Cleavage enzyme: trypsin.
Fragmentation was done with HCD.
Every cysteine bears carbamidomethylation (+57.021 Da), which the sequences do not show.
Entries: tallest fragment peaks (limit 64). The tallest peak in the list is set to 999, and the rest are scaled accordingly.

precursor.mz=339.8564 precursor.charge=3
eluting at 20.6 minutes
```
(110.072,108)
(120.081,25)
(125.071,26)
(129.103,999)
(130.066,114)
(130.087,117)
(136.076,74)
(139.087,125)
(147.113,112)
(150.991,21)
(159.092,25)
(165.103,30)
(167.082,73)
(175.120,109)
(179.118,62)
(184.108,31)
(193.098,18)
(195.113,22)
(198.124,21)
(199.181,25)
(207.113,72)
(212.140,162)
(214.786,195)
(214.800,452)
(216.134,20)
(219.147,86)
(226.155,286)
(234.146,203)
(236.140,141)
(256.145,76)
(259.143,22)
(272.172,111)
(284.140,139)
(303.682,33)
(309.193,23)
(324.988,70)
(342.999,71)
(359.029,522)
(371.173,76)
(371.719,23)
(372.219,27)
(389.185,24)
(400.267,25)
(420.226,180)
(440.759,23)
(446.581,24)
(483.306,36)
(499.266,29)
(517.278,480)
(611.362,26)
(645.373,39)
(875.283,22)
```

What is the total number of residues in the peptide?
Residues: 8.

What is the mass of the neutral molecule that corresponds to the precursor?
1016.547 Da, from (m/z − 1.00728) × 3.

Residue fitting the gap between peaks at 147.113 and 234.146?
The separation is 87.033, consistent with serine (S) at residue mass 87.032.

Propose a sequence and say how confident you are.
{"M(+15.99)KPKPWSK": "99%"}

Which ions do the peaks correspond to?
- y1-H2O, 129.103
- y1-NH3, 130.087
- y1, 147.113
- immonium W, 159.092
- b2-CH4SO, 212.140
- y2-H2O, 216.134
- y2, 234.146
- y4^2+, 259.143
- b3-CH4SO, 309.193
- int PWS, 371.173
- y6^2+, 371.719
- y3, 420.226
- y4-H2O, 499.266
- y4, 517.278
- y5, 645.373

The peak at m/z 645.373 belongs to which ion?
m/z 645.373 represents y5, namely the last 5 residues (KPWSK), charge 1+.

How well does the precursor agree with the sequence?
The error is -0.3 ppm relative to the theoretical m/z of 339.8565.